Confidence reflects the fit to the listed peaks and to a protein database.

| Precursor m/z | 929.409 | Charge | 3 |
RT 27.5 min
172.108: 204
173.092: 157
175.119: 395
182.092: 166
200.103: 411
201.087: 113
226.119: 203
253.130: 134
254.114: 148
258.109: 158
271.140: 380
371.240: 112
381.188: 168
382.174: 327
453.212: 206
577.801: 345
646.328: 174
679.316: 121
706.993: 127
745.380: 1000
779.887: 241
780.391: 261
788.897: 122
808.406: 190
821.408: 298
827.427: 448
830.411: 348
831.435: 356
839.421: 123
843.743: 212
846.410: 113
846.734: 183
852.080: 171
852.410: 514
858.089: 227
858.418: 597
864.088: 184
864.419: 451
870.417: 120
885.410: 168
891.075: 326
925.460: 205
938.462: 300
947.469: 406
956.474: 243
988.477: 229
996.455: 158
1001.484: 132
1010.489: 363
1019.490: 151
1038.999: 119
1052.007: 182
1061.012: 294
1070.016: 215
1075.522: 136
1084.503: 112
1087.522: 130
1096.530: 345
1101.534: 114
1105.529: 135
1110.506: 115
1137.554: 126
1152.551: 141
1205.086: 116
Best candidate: QAAQAT(ph)GSPHTS(ph)PTHGGGRPMPMPVR (speculative) or QAAQATGS(ph)PHTS(ph)PTHGGGRPMPMPVR (speculative) or QAAQAT(ph)GS(ph)PHTSPTHGGGRPMPMPVR (speculative) or QAAQAT(ph)GSPHT(ph)SPTHGGGRPMPMPVR (speculative)
Localization is not certain.
Neutral mass: 2785.205 Da
Identified fragments (best match):
172.108	a2
175.119	y1
182.092	b2-H2O
200.103	b2
253.130	b3-H2O
254.114	b3-NH3
271.140	b3
371.240	y3
381.188	b4-H2O
382.174	b4-NH3
453.212	b5-NH3
577.801	y11²⁺
646.328	y12²⁺
745.380	y14²⁺
779.887	y15-H3PO4²⁺
780.391	y15-H3PO4²⁺ isotope
827.427	y7
830.411	y16-H3PO4²⁺
947.469	y18-H3PO4²⁺
996.455	y18²⁺
1019.490	y20-H3PO4²⁺
1137.554	y11-NH3

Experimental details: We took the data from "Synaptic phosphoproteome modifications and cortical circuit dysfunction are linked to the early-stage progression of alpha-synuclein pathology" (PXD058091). The sample originates from Mus musculus. The enzyme used for digestion was trypsin. How were the spectra acquired? On Orbitrap Fusion Lumos, using HCD.